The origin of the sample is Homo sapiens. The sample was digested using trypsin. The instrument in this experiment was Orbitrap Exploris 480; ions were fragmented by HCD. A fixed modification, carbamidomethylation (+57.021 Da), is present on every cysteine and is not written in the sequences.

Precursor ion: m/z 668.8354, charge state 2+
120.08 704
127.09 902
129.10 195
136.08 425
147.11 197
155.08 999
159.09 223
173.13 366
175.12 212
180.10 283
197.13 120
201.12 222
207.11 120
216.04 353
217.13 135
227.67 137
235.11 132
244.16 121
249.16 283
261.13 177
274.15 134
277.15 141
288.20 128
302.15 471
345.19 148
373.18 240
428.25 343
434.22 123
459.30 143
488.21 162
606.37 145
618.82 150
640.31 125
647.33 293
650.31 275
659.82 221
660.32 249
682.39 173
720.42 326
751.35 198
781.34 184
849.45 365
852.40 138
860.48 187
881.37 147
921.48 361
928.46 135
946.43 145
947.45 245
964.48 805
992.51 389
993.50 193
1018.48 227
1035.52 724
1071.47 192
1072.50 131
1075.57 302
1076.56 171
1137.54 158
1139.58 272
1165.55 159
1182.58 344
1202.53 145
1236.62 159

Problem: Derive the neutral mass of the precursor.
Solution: It comes to 1335.656 Da, via (m/z − 1.00728) × 2.

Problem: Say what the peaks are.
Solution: 120.08 F immonium; 127.09 a2+; 155.08 b2+; 175.12 y1+; 274.15 a3+; 288.20 y2+; 302.15 b3+; 345.19 a4+; 373.18 b4+; 459.30 y3+; 488.21 b5+; 606.37 y4+; 659.82 prec-H2O++; 660.32 prec-NH3++; 720.42 y5+; 849.45 y6+; 947.45 y7-NH3+; 964.48 y7+; 1018.48 y8-NH3+; 1035.52 y8+; 1165.55 y9-NH3+; 1182.58 y9+

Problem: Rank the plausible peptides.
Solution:
1. GPFADENFK[Carbamyl]LR, 0.90

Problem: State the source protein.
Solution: Peptidyl-prolyl cis-trans isomerase H (PPIH, O43447), residues 93 to 103.